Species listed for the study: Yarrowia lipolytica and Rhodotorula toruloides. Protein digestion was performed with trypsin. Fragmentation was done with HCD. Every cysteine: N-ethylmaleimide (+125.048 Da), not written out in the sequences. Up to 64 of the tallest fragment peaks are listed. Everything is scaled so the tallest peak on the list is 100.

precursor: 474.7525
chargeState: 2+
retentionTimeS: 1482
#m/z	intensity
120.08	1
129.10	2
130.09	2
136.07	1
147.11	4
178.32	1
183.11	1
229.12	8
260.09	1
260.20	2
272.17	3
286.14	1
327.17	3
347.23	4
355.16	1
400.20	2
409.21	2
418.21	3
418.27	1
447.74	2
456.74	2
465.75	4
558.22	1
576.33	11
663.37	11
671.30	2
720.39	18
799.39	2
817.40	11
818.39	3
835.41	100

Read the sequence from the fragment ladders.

The precursor ion at m/z 474.7525 carries charge 2+, so its neutral mass is 947.490 Da.

Start at 19.018 (water plus a proton) and follow the y series from the C-terminus:
y1 147.11: +128.09 = K
y2 260.20: +113.09 = L/I
y3 347.23: +87.03 = S
y4 418.27: +71.04 = A
y6 576.33: +158.06 = a gap consistent with A + S, or G + T
y7 663.37: +87.04 = S
y8 720.39: +57.02 = G
y9 835.41: +115.02 = D
Spacing between the final y ion and MH+: 113.09 = L/I

With a proton (1.007) as the starting point, the b ladder from the N-terminus reads:
b2 229.12: +228.11 = a gap consistent with D + L/I, or E + V, or M + P
b3 286.14: +57.02 = G

From these steps alone: LDGS(158.06 Da)ASLK. Leu and Ile weigh the same, so both are written L.

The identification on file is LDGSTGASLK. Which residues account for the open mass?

Gap 158.06 -> TG (158.069)
Total: 947.492 Da calculated, 947.490 Da from the precursor.

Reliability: firm
Annotated peaks: {"y9": 835.41, "y8": 720.39, "y9-H2O": 817.40, "y6": 576.33, "y7": 663.37, "b2": 229.12, "y3": 347.23, "p-H2O 2+": 465.75, "y1": 147.11, "y9 2+": 418.21, "y9-NH3": 818.39, "y1-H2O": 129.10, "b8-H2O": 671.30, "y1-NH3": 130.09, "y2": 260.20, "y9-H2O 2+": 409.21, "y4": 418.27, "b3": 286.14, "b4-H2O": 355.16, "int. DGS": 260.09}